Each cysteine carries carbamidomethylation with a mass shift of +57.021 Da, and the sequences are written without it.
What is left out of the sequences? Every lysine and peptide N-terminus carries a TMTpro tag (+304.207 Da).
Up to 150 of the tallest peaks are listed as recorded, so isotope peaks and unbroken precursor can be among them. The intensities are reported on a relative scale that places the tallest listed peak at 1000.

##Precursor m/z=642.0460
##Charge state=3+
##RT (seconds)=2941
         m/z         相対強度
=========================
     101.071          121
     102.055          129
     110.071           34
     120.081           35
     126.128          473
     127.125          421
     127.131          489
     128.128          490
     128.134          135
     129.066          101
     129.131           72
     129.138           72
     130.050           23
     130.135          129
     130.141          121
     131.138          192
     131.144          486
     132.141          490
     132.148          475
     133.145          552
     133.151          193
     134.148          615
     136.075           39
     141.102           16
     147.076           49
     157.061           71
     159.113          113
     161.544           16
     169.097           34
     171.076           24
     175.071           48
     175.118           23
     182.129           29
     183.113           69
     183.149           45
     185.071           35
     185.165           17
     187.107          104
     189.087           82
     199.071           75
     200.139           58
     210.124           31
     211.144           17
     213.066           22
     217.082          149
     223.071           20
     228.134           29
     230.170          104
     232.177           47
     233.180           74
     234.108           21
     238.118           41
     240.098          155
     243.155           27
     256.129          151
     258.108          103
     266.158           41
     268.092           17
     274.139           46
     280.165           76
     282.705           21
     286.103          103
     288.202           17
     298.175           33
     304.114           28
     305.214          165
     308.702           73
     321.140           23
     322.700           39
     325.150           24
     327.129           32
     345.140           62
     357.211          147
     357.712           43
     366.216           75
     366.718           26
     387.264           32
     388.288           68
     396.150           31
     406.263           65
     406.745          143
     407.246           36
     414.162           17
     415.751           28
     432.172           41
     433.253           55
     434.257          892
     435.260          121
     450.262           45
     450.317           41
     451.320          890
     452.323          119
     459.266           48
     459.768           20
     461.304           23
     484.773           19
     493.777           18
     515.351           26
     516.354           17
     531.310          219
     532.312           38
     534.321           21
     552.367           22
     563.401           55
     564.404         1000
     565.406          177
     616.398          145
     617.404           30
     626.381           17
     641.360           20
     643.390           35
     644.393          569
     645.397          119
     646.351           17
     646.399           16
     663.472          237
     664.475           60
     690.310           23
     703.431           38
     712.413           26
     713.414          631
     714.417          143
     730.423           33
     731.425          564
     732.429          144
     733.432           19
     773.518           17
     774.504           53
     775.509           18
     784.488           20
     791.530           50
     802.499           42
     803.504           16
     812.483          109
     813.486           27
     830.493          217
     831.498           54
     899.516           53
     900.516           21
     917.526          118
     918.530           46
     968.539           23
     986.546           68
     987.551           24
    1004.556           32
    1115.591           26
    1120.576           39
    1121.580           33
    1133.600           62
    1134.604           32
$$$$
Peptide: EPISVSSEQVLK
Estimated probability: 0.99
Modifications: only the fixed ones | Monoisotopic mass: 1923.1174 Da | Error: -0.6 ppm | Matched intensity: 86% | Bonds covered: 11 of 11 | Protein: Carbonic anhydrase 2 (CA2, P00918) | Position in protein: 213-224 | Species: Homo sapiens | Measured neutral mass: 1923.116 Da
Assigned peaks: 451.320 y1, 564.404 y2, 282.705 y2^2+, 663.472 y3, 791.530 y4, 434.257 b1, 531.310 b2, 644.393 b3, 731.425 b4, 830.493 b5, 917.526 b6, 1004.556 b7, 1133.600 b8, 773.518 y4-H2O, 774.504 y4-NH3, 626.381 b3-H2O, 713.414 b4-H2O, 812.483 b5-H2O, 899.516 b6-H2O, 986.546 b7-H2O, 1115.591 b8-H2O, 406.263 a1, 616.398 a3, 703.431 a4, 802.499 a5, 147.076 int. SS-CO, 157.061 int. SS-H2O, 159.113 int. SV-CO, 169.097 int. SV-H2O, 175.071 int. SS, 183.149 int. PI-CO, 187.107 int. SV, 189.087 int. SE-CO, 199.071 int. SE-H2O, 200.139 int. QV-CO, 211.144 int. PI, 217.082 int. SE, 228.134 int. QV, 240.098 int. EQ-H2O, 256.129 int. SVS-H2O, 258.108 int. EQ, 274.139 int. SVS, 280.165 int. PIS-H2O, 286.103 int. SSE-H2O, 298.175 int. PIS, 304.114 int. SSE, 327.129 int. SEQ-H2O, 345.140 int. SEQ, 432.172 int. SSEQ, 101.071 Imm-Q, 102.055 Imm-E, 305.214 intact tag, 126.128 reporter, 127.125 reporter, 127.131 reporter, 128.128 reporter, 128.134 reporter, 129.131 reporter, 129.138 reporter, 130.135 reporter, 130.141 reporter, 131.138 reporter, 131.144 reporter, 132.141 reporter, 132.148 reporter, 133.145 reporter, 133.151 reporter, 134.148 reporter, 435.260 b1 isotope, 452.323 y1 isotope, 532.312 b2 isotope, 565.406 y2 isotope, 617.404 a3 isotope, 645.397 b3 isotope, 646.399 b3 2nd isotope, 664.475 y3 isotope, 714.417 b4-H2O isotope, 732.429 b4 isotope, 733.432 b4 2nd isotope, 775.509 y4-NH3 isotope, 803.504 a5 isotope, 813.486 b5-H2O isotope, 831.498 b5 isotope, 900.516 b6-H2O isotope, 918.530 b6 isotope, 987.551 b7-H2O isotope, 1134.604 b8 isotope

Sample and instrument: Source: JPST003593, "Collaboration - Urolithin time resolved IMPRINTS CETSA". The biological source of the sample is Homo sapiens. Conditions of this sample: strain: HEK293; material: cells; fraction: 8. The protein sample was treated with trypsin for digestion. Tandem mass spectra were obtained on Q Exactive by means of HCD fragmentation.